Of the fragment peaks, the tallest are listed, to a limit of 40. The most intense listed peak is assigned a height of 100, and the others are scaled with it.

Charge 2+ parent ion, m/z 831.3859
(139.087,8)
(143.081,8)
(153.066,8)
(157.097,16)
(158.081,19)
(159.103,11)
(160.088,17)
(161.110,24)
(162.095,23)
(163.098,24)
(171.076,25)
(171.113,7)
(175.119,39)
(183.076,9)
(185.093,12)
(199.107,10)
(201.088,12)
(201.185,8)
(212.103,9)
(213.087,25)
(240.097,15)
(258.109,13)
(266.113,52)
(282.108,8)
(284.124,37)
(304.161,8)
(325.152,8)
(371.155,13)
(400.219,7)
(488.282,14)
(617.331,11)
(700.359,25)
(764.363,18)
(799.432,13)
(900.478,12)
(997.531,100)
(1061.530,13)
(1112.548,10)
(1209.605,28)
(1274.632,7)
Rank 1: [Acetyl]-ASTSPDPTVM[Oxidation]EAIER (99%)
Modified residues: acetylation on the N-terminus and oxidation on M10; Theoretical neutral mass: 1660.7614 Da; Mass error: -2.5 ppm; Explained intensity: 49%; Cleavages seen: 7 of 14; Source protein: Peptidyl-prolyl cis-trans isomerase (PTTT1_LOCUS3057, A0A8J9WZM9); Measured neutral mass: 1660.757 Da; Order not shown by the fragments: A1-S2, T3-D6, P7-V9, A12-I13
Peak assignments:
175.119 → y1
304.161 → y2
488.282 → y4
617.331 → y5
764.363 → y6
1061.530 → y9
201.088 → b2
400.219 → y3-NH3
700.359 → y6-CH4SO
799.432 → y7-CH4SO
900.478 → y8-CH4SO
997.531 → y9-CH4SO
1209.605 → y11-CH4SO
183.076 → b2-H2O
284.124 → b3-H2O
371.155 → b4-H2O

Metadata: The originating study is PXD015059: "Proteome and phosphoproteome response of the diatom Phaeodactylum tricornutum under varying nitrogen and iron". Biological source: Phaeodactylum tricornutum. Sample details: material: cells. Protease: trypsin. Instrument of acquisition: LTQ Orbitrap Velos.